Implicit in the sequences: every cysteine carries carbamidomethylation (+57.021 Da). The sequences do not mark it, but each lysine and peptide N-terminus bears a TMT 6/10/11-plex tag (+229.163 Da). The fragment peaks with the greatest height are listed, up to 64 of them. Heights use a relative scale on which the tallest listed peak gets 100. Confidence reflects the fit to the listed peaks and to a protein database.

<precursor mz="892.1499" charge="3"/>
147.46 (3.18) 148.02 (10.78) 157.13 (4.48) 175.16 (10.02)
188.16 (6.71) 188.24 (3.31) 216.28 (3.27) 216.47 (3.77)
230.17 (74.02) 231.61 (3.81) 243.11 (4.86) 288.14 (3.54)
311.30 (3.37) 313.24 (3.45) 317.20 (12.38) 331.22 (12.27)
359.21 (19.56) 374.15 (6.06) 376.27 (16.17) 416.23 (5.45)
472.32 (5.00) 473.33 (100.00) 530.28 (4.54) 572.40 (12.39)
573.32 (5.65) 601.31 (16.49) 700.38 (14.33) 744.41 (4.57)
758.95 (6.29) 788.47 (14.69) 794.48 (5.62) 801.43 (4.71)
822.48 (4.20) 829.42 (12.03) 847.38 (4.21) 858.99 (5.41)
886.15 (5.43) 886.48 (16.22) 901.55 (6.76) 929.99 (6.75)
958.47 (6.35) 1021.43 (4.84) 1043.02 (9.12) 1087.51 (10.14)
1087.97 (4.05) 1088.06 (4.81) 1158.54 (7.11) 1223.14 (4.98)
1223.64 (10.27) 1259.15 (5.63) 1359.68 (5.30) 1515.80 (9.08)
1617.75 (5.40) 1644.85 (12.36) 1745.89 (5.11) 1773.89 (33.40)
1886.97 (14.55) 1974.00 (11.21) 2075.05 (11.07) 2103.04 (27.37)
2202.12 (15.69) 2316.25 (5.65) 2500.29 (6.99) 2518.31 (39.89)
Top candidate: EGGGAVEEEAKEEISEVPK
Confidence in the match: very strong
Modifications: only the fixed ones; Formula: C107[13C]12H195N24[15N]3O41; Monoisotopic mass: 2673.4317 Da; Mass error: -1.4 ppm; Explained intensity: 74%; Bond coverage: 17 of 18; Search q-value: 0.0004
Peak assignments: 376.27 y1+ +K, 473.33 y2+ +P, 572.40 y3+ +V, 788.47 y5+ +SE, 901.55 y6+ +I, 758.95 y9++ +KEE, 794.48 y10++ +A, 858.99 y11++ +E, 2316.25 y18+, 359.21 b1+ +E, 416.23 b2+ +G, 530.28 b4+ +GG, 601.31 b5+ +A, 700.38 b6+ +V, 829.42 b7+ +E, 958.47 b8+ +E, 1087.51 b9+ +E, 1158.54 b10+ +A, 1515.80 b11+ +K, 1644.85 b12+ +E, 1773.89 b13+ +E, 1886.97 b14+ +I, 1974.00 b15+ +S, 2103.04 b16+ +E, 2202.12 b17+ +V, 1043.02 b16-H2O++, 331.22 a1+, 573.32 a5+, 801.43 a7+, 1745.89 a13+, 2075.05 a16+, 886.15 parent-H2O+++, 886.48 parent-NH3+++, 243.11 int. GGGA, 230.17 intact tag

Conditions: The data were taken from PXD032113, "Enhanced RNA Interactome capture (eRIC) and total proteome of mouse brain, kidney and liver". The sample was taken from Mus musculus. Conditions of this sample: strain: C57BL/6J; genotype: wild type. Proteins were subjected to digestion with trypsin. The mass spectrometer was Orbitrap Fusion Lumos.